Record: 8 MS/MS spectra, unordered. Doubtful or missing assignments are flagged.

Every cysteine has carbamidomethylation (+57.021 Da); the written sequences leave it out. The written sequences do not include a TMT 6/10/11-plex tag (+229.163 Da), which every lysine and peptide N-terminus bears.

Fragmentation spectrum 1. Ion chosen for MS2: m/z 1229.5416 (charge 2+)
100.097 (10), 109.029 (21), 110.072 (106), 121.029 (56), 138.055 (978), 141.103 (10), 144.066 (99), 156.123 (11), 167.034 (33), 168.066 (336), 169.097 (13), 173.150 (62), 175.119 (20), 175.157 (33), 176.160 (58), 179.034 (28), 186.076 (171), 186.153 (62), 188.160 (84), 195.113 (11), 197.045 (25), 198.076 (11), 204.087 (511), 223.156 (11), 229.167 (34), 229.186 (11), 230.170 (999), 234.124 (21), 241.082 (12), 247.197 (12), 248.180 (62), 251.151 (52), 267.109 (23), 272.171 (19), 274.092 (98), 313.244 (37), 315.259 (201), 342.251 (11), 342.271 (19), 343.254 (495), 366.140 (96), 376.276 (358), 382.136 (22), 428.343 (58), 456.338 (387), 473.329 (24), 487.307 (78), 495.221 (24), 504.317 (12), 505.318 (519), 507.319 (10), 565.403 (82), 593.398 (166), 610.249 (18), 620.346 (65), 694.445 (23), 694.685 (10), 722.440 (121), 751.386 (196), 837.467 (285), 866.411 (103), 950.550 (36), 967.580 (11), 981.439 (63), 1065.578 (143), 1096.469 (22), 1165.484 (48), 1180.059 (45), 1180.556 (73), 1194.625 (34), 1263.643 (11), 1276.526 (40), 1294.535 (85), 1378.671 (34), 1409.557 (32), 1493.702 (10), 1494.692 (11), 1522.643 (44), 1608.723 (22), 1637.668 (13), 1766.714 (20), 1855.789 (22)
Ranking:
1) LLHEDLDES[+79.9663]DDDMDEK as its M+1 isotope [almost certain]
From protein: Arf-GAP with SH3 domain, ANK repeat and PH domain-containing protein 2 (ASAP2, O43150)
Order taken from the database: none
Peak annotations:
imm H: 110.07
int(LH-CO): 223.16
intact tag: 230.17
int(LH): 251.15
int(HE): 267.11
a(1): 315.26
b(1): 343.25
y(1): 376.28
int(HED): 382.14
a(2): 428.34
b(2): 456.34
y(2)-H2O: 487.31
int(LHED): 495.22
y(2): 505.32
a(3): 565.40
b(3): 593.40
y(3): 620.35
a(4): 694.45
b(4): 722.44
y(4): 751.39
b(5): 837.47
y(5): 866.41
b(6): 950.55
y(6): 981.44
b(7): 1065.58
y(7): 1096.47
y(8)-H3PO4: 1165.48
precursor-H3PO4++: 1180.06
precursor-H3PO4++ isotope: 1180.56
b(8): 1194.63
b(9)-H3PO4: 1263.64
y(9)-H3PO4: 1294.54
b(10)-H3PO4: 1378.67
y(10)-H3PO4: 1409.56
b(11)-H3PO4: 1493.70
b(11)-H3PO4 isotope: 1494.69
y(11)-H3PO4: 1522.64
b(12)-H3PO4: 1608.72
y(12)-H3PO4: 1637.67
y(13)-H3PO4: 1766.71

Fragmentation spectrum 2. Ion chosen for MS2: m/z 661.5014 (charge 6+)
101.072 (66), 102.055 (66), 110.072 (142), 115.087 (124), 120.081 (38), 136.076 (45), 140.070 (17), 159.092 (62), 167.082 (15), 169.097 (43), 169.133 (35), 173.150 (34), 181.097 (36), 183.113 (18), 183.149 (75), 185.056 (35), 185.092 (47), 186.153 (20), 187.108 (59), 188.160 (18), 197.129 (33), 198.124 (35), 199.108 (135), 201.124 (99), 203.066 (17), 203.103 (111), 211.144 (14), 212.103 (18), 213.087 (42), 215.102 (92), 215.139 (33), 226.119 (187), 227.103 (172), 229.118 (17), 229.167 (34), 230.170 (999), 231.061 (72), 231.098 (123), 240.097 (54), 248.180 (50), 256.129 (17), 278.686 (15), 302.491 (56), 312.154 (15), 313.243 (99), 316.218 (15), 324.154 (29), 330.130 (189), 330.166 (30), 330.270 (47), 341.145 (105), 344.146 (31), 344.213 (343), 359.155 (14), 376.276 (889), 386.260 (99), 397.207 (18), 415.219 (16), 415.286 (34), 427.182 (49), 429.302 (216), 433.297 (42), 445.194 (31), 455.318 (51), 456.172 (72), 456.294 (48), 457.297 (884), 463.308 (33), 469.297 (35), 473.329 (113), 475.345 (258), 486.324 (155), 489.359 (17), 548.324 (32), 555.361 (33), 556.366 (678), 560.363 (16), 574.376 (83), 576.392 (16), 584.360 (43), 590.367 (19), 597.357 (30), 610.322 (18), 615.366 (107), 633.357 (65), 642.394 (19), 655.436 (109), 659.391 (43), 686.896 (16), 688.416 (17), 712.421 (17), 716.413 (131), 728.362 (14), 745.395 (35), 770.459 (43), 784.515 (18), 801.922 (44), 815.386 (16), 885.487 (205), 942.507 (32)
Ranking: not identified

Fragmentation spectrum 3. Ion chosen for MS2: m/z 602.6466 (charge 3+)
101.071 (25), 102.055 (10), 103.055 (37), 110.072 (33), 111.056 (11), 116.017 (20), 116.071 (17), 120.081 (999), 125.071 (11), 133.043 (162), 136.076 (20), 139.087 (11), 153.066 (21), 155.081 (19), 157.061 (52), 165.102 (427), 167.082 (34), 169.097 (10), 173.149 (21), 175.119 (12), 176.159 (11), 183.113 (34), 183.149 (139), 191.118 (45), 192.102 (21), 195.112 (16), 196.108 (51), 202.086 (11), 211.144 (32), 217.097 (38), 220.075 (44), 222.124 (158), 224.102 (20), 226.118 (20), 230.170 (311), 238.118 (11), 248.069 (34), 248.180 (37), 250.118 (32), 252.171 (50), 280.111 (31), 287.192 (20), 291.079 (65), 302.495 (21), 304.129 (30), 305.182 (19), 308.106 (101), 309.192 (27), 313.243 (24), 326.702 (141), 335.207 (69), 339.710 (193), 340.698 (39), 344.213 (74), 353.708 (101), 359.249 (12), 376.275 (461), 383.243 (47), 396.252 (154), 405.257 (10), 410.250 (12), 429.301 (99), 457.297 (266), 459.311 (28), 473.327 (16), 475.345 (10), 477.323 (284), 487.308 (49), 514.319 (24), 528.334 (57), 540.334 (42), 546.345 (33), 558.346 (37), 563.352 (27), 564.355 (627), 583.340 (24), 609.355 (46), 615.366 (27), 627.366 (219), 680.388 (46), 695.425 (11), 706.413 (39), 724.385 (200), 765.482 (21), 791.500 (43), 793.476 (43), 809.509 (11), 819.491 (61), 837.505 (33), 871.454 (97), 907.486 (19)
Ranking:
1) GGLTS[+79.9663]PIFCSTK [almost certain]
From protein: Proline-rich protein 12 (PRR12, Q9ULL5)
Order taken from the database: S5-I7
Peak annotations:
imm F: 120.08
imm C(cam): 133.04
int(PI-CO): 183.15
int(PI): 211.14
int(CS-CO): 220.08
intact tag: 230.17
int(CS): 248.07
int(FC-CO): 280.11
b(1): 287.19
int(FC): 308.11
b(2): 344.21
y(1)-NH3: 359.25
y(1): 376.28
a(3): 429.30
b(3): 457.30
y(2)-H2O: 459.31
y(2): 477.32
b(4)-H2O: 540.33
y(3)-H2O: 546.35
b(4): 558.35
y(3): 564.36
b(5)-H3PO4: 627.37
y(4): 724.39
b(7)-H3PO4: 837.51
y(5): 871.45

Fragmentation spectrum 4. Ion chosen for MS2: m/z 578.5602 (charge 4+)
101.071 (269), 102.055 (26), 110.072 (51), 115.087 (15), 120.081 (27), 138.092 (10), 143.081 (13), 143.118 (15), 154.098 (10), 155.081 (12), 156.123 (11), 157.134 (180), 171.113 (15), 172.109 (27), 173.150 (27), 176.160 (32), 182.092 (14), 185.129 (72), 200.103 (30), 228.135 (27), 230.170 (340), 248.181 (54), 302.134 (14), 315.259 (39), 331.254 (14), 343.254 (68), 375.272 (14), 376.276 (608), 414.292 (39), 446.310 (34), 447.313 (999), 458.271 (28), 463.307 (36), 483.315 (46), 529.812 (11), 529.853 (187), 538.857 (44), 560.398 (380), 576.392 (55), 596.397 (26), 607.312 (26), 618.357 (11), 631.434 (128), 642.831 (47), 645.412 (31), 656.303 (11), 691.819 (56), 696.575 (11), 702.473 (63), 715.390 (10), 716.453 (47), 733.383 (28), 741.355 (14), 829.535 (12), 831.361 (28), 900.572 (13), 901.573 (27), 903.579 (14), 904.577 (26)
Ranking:
1) YRS[+79.9663]DIHTEAVQAALAK [highly likely]
2) YRSDIHT[+79.9663]EAVQAALAK [less likely]
The peaks do not settle the modification site.
From protein: Disco-interacting protein 2 homolog B (DIP2B, Q9P265)
Order taken from the database: Y1-D4, I5-E8
Peak annotations under the best match:
imm Q: 101.07
imm E: 102.06
imm H: 110.07
int(AA-CO): 115.09
int(AA): 143.08
int(AV-CO): 143.12
int(AL-CO): 157.13
int(AV): 171.11
int(QA-CO): 172.11
int(AL): 185.13
int(QA): 200.10
int(VQ): 228.14
intact tag: 230.17
int(TEA): 302.13
y(1): 376.28
y(2): 447.31
y(3): 560.40
b(8)-H3PO4++: 607.31
b(3)-H3PO4: 618.36
y(4): 631.43
b(9)-H3PO4++: 642.83
b(8)++: 656.30
b(9)++: 691.82
y(5): 702.47
b(4)-H3PO4: 733.38
b(10)++: 741.36
b(4): 831.36

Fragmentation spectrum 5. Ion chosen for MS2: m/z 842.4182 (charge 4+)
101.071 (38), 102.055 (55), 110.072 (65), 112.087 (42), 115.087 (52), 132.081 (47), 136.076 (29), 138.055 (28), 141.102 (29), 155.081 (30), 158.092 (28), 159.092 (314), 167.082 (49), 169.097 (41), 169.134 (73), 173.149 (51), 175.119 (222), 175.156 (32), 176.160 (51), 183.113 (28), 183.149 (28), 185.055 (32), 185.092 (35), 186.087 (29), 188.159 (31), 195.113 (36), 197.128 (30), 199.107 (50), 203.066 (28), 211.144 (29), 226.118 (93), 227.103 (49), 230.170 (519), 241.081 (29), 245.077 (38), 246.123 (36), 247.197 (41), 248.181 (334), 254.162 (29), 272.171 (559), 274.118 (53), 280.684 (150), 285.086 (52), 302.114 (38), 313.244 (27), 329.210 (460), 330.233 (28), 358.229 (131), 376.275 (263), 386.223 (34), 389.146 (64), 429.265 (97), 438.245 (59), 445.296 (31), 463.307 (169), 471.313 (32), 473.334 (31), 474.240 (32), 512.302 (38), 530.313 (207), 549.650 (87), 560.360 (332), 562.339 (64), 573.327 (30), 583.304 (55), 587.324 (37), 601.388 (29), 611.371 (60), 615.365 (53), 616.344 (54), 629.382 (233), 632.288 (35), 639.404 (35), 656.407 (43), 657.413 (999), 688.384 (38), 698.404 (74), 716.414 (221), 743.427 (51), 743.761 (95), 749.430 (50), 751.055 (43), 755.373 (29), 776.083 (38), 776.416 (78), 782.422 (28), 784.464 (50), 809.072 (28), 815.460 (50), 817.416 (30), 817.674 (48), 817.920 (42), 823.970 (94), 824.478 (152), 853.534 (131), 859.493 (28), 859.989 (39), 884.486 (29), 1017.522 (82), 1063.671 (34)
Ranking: unassigned

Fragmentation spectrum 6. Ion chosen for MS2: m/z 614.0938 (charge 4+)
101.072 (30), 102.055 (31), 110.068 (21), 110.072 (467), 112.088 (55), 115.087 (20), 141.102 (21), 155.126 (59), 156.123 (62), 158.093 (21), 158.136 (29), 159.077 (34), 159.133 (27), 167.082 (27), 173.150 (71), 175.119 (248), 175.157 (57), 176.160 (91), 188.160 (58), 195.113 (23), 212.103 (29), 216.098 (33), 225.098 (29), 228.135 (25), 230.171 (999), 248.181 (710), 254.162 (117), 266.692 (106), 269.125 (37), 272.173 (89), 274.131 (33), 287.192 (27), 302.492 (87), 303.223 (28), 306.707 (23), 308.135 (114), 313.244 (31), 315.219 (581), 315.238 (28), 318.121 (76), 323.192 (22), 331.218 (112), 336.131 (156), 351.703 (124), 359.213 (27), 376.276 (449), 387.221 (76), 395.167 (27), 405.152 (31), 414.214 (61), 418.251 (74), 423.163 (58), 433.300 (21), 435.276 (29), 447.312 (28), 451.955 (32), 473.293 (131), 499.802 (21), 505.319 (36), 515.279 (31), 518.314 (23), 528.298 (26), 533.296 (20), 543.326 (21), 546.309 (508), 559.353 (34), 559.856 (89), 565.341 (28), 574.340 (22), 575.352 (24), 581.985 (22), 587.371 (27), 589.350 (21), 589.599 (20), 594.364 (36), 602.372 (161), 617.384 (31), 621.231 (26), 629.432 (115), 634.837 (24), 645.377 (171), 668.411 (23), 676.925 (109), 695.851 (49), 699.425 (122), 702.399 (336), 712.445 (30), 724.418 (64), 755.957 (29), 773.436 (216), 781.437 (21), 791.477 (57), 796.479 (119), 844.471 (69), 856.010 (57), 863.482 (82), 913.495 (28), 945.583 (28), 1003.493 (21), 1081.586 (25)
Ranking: no peptide assigned

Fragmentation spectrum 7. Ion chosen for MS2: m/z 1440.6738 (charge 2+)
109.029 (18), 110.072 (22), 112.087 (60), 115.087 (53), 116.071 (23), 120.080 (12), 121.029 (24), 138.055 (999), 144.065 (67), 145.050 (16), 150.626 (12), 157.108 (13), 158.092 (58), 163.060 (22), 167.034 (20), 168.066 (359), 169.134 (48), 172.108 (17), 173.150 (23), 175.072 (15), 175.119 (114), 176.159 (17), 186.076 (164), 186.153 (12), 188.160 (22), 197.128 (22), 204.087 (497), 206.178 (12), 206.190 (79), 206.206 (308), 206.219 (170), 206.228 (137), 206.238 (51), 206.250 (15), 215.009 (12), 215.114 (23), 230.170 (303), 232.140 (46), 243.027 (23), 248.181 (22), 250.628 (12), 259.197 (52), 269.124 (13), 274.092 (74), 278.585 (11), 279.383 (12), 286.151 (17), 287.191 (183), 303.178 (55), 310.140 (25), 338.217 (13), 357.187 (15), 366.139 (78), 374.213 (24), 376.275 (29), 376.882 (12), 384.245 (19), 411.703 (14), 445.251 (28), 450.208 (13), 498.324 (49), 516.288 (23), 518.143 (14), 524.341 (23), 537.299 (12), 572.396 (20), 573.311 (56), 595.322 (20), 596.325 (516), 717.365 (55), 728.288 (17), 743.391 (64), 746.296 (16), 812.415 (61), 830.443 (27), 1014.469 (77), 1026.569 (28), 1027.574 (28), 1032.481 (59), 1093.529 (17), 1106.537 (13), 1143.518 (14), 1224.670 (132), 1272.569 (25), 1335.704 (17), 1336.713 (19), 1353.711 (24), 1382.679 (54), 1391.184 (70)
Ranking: not identified

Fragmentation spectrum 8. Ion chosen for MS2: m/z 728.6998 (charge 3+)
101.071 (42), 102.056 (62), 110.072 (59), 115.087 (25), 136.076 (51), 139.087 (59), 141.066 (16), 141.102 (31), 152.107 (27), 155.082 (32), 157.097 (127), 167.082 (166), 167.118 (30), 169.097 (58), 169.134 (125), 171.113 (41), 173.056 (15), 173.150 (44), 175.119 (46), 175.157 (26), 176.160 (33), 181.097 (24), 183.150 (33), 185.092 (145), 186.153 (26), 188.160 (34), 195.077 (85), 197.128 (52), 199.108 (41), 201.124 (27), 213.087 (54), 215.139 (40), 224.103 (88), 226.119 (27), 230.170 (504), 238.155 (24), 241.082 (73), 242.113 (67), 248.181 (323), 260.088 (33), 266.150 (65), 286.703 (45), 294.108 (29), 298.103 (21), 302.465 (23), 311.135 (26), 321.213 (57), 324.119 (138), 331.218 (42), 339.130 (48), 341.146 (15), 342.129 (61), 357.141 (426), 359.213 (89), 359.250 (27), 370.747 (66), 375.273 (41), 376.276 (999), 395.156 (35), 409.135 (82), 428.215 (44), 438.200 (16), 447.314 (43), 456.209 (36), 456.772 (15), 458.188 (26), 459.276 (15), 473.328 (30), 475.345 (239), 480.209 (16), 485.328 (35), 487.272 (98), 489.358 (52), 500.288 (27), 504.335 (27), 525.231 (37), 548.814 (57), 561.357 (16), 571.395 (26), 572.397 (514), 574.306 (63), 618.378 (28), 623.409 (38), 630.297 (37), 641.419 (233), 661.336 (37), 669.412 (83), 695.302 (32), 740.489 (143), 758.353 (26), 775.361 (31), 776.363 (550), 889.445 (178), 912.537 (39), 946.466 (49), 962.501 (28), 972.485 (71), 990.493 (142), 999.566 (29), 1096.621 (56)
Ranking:
1) EQSSDLTPSGDVS[+79.9663]PVK [almost certain]
From protein: Microprocessor complex subunit DGCR8 (DGCR8, Q8WYQ5)
Order taken from the database: P8-S13
Peak annotations:
imm Q: 101.07
imm E: 102.06
int(PS-CO): 157.10
int(PS-H2O): 167.08
int(PV-CO): 169.13
int(TP-CO): 171.11
int(GD): 173.06
int(TP-H2O): 181.10
int(PS): 185.09
int(PV): 197.13
int(TP): 199.11
int(LT): 215.14
int(PSG-H2O): 224.10
intact tag: 230.17
int(PSG): 242.11
int(SGD): 260.09
y(3)++: 286.70
y(4)-H3PO4++: 321.21
a(1): 331.22
int(PSGD): 357.14
b(1): 359.21
y(1)-NH3: 359.25
y(5)-H3PO4++: 370.75
y(1): 376.28
int(PSGDV): 456.21
y(7)-H3PO4++: 456.77
a(2): 459.28
y(2): 475.35
b(2): 487.27
y(8)-H3PO4++: 500.29
y(9)-H3PO4++: 548.81
y(3): 572.40
b(3): 574.31
y(4)-H3PO4: 641.42
b(4): 661.34
y(5)-H3PO4: 740.49
b(5)-H2O: 758.35
b(5): 776.36
b(6): 889.45
y(7)-H3PO4: 912.54
a(7): 962.50
b(7)-H2O: 972.49
b(7): 990.49
y(8)-H3PO4: 999.57
y(9)-H3PO4: 1096.62

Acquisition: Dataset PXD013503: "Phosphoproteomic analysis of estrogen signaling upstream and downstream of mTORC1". Organism(s): Homo sapiens. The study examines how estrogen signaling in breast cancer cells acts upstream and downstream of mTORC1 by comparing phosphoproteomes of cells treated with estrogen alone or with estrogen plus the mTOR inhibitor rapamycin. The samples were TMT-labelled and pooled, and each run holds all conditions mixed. Note that the instrument was Q Exactive.